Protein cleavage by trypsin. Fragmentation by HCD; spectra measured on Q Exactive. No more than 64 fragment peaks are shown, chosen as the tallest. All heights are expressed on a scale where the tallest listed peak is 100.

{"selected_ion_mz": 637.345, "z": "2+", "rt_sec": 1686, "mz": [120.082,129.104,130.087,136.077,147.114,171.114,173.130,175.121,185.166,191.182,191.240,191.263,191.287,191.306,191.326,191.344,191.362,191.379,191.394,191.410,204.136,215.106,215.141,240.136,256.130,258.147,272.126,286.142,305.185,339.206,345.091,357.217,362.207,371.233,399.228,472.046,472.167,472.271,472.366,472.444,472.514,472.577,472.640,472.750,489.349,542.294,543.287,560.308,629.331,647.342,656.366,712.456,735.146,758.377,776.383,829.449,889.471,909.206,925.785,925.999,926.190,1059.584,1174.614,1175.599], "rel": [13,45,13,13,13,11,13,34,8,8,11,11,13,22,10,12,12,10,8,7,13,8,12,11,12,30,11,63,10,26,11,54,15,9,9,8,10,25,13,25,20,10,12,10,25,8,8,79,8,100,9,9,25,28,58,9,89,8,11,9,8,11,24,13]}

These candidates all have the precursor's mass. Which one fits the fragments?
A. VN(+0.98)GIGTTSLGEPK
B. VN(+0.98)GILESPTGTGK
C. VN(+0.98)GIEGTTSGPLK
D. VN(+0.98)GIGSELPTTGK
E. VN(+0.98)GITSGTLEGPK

B fits best. b and y ions matched: 7 for A, 12 for B, 6 for C, 8 for D and 6 for E.

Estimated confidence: firm
Peaks accounted for: y1-H2O (129.104); y1-NH3 (130.087); y1 (147.114); y2 (204.136); b2 (215.106); internal PTG (256.130); b3 (272.126); internal N(+0.98)GI (286.142); y3 (305.185); y4 (362.207); internal N(+0.98)GIL (399.228); y6-H2O (542.294); y6-NH3 (543.287); y6 (560.308); y7-H2O (629.331); y7 (647.342); y8-H2O (758.377); y8 (776.383); y9 (889.471); y11 (1059.584); y12 (1174.614)